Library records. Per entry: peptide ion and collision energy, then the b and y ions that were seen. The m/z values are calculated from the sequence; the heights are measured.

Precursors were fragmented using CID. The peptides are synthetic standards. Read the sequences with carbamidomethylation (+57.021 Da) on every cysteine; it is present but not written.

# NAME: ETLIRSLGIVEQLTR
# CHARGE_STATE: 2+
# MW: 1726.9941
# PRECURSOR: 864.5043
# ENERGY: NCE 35
mass,rel_int %,Annotation
344.182,3.4,b3
389.251,1.7,y3
407.245,3.4,b7^2
517.309,23.7,y4
613.367,11.9,b5
636.375,5.1,y11^2
646.352,10.2,y5
692.917,3.4,y12^2
700.399,5.1,b6
726.925,3.4,b13^2
745.420,11.9,y6
749.459,5.1,y13^2
777.448,5.1,b14^2
799.983,100.0,y14^2
813.483,6.8,b7
858.504,3.4,y7
870.504,3.4,b8
915.526,20.3,y8
983.588,10.2,b9
1028.610,11.9,y9
1082.657,13.6,b10
1115.642,33.9,y10
1211.699,30.5,b11
1339.758,5.1,b12
1452.842,5.1,b13
1553.890,6.8,b14

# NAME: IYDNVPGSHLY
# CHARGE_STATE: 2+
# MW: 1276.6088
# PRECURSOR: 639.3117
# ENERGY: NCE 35
mass,rel_int %,Annotation
277.155,5.0,b2
392.182,5.0,b3
432.224,2.0,y3
492.233,11.0,b9^2
506.225,4.0,b4
519.256,1.0,y4
548.775,9.0,b10^2
576.278,3.0,y5
582.770,2.0,y10^2
605.293,46.0,b5
673.330,100.0,y6
772.399,4.0,y7
886.442,4.0,y8
983.458,2.0,b9
1001.469,18.0,y9
1164.532,2.0,y10

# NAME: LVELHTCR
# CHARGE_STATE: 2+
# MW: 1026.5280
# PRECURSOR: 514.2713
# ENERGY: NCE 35
mass,rel_int %,Annotation
175.119,7.0,y1
213.160,33.0,b2
287.132,13.0,y4^2
296.676,1.0,b5^2
335.150,13.0,y2
342.202,33.0,b3
343.674,14.0,y5^2
408.195,58.0,y6^2
427.215,6.0,b7^2
436.197,51.0,y3
455.286,11.0,b4
457.729,45.0,y7^2
573.256,98.0,y4
592.345,22.0,b5
686.340,59.0,y5
693.393,21.0,b6
815.383,100.0,y6
853.424,4.0,b7
914.451,2.0,y7

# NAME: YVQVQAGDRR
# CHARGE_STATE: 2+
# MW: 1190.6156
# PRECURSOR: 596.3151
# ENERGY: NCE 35
mass,rel_int %,Annotation
175.119,7.0,y1
263.139,14.0,b2
287.656,5.0,y5^2
331.220,100.0,y2
391.198,42.0,b3
401.220,13.0,y7^2
465.249,15.0,y8^2
490.266,30.0,b4
503.268,3.0,y4
509.259,4.0,b9^2
514.783,11.0,y9^2
574.306,29.0,y5
618.325,11.0,b5
689.362,14.0,b6
702.364,3.0,y6
746.383,3.0,b7
801.433,5.0,y7
861.410,59.0,b8
929.491,2.0,y8
1017.511,8.0,b9
1028.560,3.0,y9

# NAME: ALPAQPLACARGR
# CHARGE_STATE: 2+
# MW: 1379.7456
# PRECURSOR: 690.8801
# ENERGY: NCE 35
mass,rel_int %,Annotation
232.140,2.0,y2
282.181,2.0,b3
353.218,1.0,b4
450.745,10.0,y8^2
459.279,3.0,y4
481.277,2.0,b5
514.775,3.0,y9^2
550.293,2.0,y10^2
575.313,1.0,b11^2
578.330,3.0,b6
598.819,100.0,y11^2
603.824,2.0,b12^2
619.309,3.0,y5
655.362,8.0,y12^2
900.483,17.0,y8
1028.542,2.0,y9
1099.579,1.0,y10
1149.620,2.0,b11
1196.632,2.0,y11
1206.641,2.0,b12

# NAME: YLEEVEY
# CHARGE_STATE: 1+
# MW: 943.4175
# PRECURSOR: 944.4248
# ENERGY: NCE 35
mass,rel_int %,Annotation
277.155,2.0,b2
406.197,7.0,b3
410.192,2.0,y3
535.240,23.0,b4
539.235,3.0,y4
634.308,62.0,b5
668.277,7.0,y5
763.351,100.0,b6
781.361,3.0,y6

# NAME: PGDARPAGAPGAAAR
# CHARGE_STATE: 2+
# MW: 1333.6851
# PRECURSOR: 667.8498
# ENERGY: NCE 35
mass,rel_int %,Annotation
270.108,2.0,b3
474.238,1.0,b11^2
497.247,6.0,b5
509.757,2.0,b12^2
533.299,100.0,y12^2
542.305,2.0,y6
545.275,3.0,b13^2
590.813,3.0,y13^2
594.299,2.0,b6
613.342,2.0,y7
619.323,1.0,y14^2
793.395,2.0,b9
838.453,18.0,y10
947.469,3.0,b11
1018.506,1.0,b12
1160.581,3.0,b14

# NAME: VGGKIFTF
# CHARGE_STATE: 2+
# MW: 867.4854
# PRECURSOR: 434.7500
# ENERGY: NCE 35
mass,rel_int %,Annotation
157.097,15.0,b2
166.086,62.0,y1
214.119,1.0,b3
267.134,27.0,y2
342.214,8.0,b4
352.211,17.0,b7^2
356.705,1.0,y6^2
385.216,2.0,y7^2
414.202,8.0,y3
455.298,9.0,b5
527.286,3.0,y4
602.366,33.0,b6
655.381,4.0,y5
703.414,100.0,b7
712.403,54.0,y6
769.424,78.0,y7

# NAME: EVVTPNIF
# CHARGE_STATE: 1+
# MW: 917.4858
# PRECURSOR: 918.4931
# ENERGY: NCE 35
mass,rel_int %,Annotation
393.213,3.0,y3
429.234,2.0,b4
490.266,100.0,y4
591.314,31.0,y5
640.330,3.0,b6
690.382,12.0,y6
753.414,80.0,b7
789.451,1.0,y7

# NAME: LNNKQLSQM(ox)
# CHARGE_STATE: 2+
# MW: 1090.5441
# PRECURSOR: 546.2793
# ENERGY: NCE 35
mass,rel_int %,Annotation
166.053,16.3,y1
228.134,18.6,b2
294.112,15.1,y2
342.177,8.1,b3
381.144,83.7,y3
399.727,1.2,b7^2
432.716,7.0,y7^2
463.756,10.5,b8^2
470.272,14.0,b4
489.737,20.9,y8^2
494.228,25.6,y4
598.331,22.1,b5
622.286,26.7,y5
711.415,100.0,b6
750.381,15.1,y6
798.447,29.1,b7
864.424,46.5,y7
926.505,37.2,b8
978.467,2.3,y8